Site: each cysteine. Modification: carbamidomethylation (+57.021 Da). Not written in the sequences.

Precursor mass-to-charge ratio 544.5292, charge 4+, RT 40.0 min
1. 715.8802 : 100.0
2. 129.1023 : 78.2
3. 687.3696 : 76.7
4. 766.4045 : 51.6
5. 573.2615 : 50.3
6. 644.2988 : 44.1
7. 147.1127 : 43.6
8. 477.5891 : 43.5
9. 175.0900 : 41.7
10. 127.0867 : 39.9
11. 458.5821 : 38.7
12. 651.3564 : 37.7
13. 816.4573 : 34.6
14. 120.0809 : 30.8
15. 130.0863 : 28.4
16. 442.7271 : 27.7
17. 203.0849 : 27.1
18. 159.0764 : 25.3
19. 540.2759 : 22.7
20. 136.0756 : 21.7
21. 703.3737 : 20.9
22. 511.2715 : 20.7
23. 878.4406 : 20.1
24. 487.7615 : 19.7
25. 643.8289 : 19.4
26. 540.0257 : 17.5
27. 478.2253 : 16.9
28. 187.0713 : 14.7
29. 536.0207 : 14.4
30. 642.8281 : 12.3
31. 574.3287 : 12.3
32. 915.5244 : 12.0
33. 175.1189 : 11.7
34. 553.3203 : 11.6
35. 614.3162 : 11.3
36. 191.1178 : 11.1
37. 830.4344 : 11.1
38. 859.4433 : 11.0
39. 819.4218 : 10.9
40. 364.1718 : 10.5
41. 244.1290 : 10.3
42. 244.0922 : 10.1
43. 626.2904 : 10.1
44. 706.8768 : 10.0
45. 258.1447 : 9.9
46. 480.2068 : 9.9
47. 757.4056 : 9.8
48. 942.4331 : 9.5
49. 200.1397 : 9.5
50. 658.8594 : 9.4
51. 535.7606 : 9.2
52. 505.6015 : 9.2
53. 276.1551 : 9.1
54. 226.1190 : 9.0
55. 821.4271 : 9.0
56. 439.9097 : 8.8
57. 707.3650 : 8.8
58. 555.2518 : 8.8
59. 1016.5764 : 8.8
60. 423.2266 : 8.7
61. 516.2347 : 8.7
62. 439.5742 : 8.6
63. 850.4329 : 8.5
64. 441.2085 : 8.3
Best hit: KDAGSGGATGPK[GG]RPPFNFEK (99%)
Mods: a diglycine remnant of ubiquitin on K12
Calculated monoisotopic mass: 2174.0869 Da
Precursor error: +0.4 ppm
Intensity explained: 63%
Protein match: Cytosolic sorting protein GGA2/TOM1 (A0A0F7SUZ4)
Position in protein: 280-299
Neutral mass: 2174.088 Da
Annotated peaks:
m/z 120.08: immonium F
m/z 129.10: y1-H2O
m/z 130.09: y1-NH3
m/z 147.11: y1
m/z 159.08: int(TG)
m/z 187.07: int(DA)
m/z 226.12: b2-H2O
m/z 244.09: int(DAG)
m/z 244.13: b2
m/z 258.14: y2-H2O
m/z 276.16: y2
m/z 364.17: b9-H2O++
m/z 423.23: y3
m/z 441.21: b5-H2O
m/z 458.58: y10+++
m/z 477.59: y11+++
m/z 511.27: y12+++
m/z 540.03: prec-H2O++++
m/z 540.28: prec-NH3++++
m/z 553.32: int(GPK[GG]R)
m/z 555.25: b7-H2O
m/z 573.26: b7
m/z 626.29: b8-H2O
m/z 644.30: b8
m/z 687.37: y10++
m/z 706.88: y11-H2O++
m/z 707.37: y11-NH3++
m/z 715.88: y11++
m/z 757.41: y12-H2O++
m/z 766.40: y12++
m/z 821.43: y14-H2O++
m/z 830.43: y14++
m/z 850.43: y15-NH3++
m/z 878.44: y7

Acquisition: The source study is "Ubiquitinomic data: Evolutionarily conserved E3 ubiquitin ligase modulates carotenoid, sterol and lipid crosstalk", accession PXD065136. The material is from Phaffia rhodozyma. The sample: strain: CBS 6938; genotype: wild type; material: cells; time: 12 h culture; extract: K-ε-GG ubiquitin remnant peptide enrichment. Enzyme used for proteolysis: trypsin. Tandem mass spectra were obtained on Q Exactive HF-X by means of HCD fragmentation.